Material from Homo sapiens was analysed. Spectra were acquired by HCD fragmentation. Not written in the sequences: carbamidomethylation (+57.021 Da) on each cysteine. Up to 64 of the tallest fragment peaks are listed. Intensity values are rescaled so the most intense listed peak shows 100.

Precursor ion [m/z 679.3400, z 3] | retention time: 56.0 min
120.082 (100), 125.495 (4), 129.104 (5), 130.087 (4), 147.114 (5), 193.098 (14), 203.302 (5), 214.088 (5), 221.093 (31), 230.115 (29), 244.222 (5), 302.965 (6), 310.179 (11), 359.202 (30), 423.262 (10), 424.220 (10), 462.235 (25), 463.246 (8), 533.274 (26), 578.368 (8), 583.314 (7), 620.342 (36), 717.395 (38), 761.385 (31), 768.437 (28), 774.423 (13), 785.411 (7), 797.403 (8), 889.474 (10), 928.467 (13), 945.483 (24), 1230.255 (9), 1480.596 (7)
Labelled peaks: 147.114 y(1); 310.179 y(2); 424.220 y(3); 620.342 y(5); 717.395 y(6); 359.202 y(6)++; 774.423 y(7); 945.483 y(9); 797.403 b(8); 129.104 y(1)-H2O; 130.087 y(1)-NH3; 928.467 y(9)-NH3; 761.385 y(14)-NH3++; 120.082 imm. F
Interpretation: ASPLQ[+0.9840]ALDFFGNGPPVNYK, probability 85%
PTMs: deamidation on Q5
Calculated mass: 2035.0051 Da
Backbone bonds with an ion: 8 of 18
Protein match: Gamma-interferon-inducible lysosomal thiol reductase (IFI30, P13284)
Location: 26-44
Species: Homo sapiens